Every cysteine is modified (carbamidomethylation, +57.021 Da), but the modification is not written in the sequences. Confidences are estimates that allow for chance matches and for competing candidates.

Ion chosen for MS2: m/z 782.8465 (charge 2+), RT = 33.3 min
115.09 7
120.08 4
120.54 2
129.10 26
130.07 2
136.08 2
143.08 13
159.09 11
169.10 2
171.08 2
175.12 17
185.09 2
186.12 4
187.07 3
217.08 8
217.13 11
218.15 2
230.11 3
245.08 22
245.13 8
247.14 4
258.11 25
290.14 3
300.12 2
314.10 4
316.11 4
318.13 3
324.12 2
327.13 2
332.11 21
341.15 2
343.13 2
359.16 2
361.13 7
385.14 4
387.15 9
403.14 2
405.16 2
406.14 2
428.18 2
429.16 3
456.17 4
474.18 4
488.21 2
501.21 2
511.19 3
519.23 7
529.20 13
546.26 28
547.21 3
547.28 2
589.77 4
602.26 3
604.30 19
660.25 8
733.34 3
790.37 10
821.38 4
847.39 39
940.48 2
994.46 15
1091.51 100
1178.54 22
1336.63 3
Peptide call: AADESPFGGEGGTVDR (confidence 0.99)
Mods: none
Chemical formula: C64H97N19O27
Calculated mass: 1563.6801 Da
Precursor error: -1.1 ppm
Intensity explained: 75%
Protein match: Universal stress family protein (MXAN_7164, Q1CWE6)
Order taken from the database: G12-V14
Labelled peaks: 175.12 y1 +R, 290.14 y2 +D, 547.28 y5 +GTV, 604.30 y6 +G, 733.34 y7 +E, 790.37 y8 +G, 847.39 y9 +G, 994.46 y10 +F, 1091.51 y11 +P, 546.26 y11^2, 1178.54 y12 +S, 589.77 y12^2, 143.08 b2 +AA, 258.11 b3 +D, 387.15 b4 +E, 474.18 b5 +S, 456.17 b5-18, 115.09 a2, 230.11 a3, 359.16 a4, 185.09 SP internal, 187.07 AD internal, 217.08 ES internal, 217.13 PF-28 internal, 245.08 DE internal, 245.13 PF internal, 314.10 DES-18 internal, 316.11 ADE internal, 332.11 DES internal, 403.14 ADES internal, 429.16 DESP internal, 120.08 imm F

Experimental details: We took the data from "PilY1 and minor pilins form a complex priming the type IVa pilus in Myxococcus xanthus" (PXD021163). Taxonomy: Myxococcus xanthus DK 1622. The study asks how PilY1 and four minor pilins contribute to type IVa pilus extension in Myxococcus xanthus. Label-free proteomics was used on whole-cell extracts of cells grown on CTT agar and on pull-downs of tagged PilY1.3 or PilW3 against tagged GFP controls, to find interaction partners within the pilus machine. Conditions of this sample: strain: DK1622 derivative. Cleaved with trypsin. MS instrument: Q Exactive.